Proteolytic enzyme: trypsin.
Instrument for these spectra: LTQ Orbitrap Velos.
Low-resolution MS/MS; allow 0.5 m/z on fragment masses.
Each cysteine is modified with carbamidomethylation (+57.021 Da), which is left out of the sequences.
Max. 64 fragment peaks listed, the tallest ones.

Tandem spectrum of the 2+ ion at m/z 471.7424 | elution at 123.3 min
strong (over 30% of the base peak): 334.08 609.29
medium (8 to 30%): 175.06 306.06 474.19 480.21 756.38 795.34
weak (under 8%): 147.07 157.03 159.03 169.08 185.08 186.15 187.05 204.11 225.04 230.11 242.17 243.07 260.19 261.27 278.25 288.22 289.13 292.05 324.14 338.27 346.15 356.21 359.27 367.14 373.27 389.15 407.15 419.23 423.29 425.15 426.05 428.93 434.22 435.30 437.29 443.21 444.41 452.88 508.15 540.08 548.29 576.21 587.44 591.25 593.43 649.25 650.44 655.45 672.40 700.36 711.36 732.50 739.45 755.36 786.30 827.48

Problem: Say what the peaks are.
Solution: y1 +K (147.07); y2 +G (204.11); y3 +Y (367.14); y4 +L (480.21); y5 +E (609.29); y6 +W (795.34); b2 +FW (334.08); b4 +EL (576.21); y2-NH3 (187.05); y5-H2O (591.25); a2 (306.06)

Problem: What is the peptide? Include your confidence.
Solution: FWELYGK - almost certain